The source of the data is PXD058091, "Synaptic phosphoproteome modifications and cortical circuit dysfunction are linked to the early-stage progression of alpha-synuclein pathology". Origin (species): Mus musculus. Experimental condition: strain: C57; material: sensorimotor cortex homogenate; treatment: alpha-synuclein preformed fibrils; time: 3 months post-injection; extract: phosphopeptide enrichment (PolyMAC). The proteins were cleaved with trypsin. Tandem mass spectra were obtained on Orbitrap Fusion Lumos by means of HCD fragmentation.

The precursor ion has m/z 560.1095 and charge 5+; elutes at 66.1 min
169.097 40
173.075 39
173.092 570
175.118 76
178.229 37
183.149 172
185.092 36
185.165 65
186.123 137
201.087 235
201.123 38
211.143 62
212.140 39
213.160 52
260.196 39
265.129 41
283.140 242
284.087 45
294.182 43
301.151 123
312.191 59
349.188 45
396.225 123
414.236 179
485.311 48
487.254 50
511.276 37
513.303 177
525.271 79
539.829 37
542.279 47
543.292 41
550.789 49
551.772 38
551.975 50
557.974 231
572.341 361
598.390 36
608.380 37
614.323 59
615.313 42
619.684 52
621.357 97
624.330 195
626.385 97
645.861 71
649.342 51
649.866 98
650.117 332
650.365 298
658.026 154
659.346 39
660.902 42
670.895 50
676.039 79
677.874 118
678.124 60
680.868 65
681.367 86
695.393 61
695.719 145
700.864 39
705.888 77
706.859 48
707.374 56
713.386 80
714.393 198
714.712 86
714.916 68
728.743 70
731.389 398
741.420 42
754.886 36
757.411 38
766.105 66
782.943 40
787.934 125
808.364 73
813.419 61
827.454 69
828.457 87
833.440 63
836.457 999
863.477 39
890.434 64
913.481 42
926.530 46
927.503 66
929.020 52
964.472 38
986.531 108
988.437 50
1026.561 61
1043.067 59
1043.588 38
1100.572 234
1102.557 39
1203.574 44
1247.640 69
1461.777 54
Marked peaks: y2 260.196 | y5 572.341 | y9 1100.572 | y9^2+ 550.789 | y10 1247.640 | y10^2+ 624.330 | y11^2+ 680.868 | y12 1461.777 | y12^2+ 731.389 | y13^2+ 787.934 | y14^2+ 836.457 | y14^3+ 557.974 | y16^2+ 929.020 | y16^3+ 619.684 | y18^3+ 695.393 | y20^3+ 766.105 | b2 201.087 | b6 614.323 | b7 713.386 | y9-NH3^2+ 542.279 | y10-H2O^2+ 615.313 | y14-H2O^2+ 827.454 | a2 173.092 | PI-CO internal 183.149 | LV-CO internal 185.165 | GK internal 186.123 | PI internal 211.143 | LV internal 213.160 | PIT-H2O internal 294.182 | N[Deamidated]GK internal 301.151 | PIT internal 312.191 | N[Deamidated]GKL internal 414.236 | y11^2+ isotope 681.367
Peptide matches:
1. AEN[Deamidated]GKLVINGKPITIFQERDPTNIK [60%]
2. AENGKLVIN[Deamidated]GKPITIFQERDPTNIK [25%]
The site of the modification is ambiguous.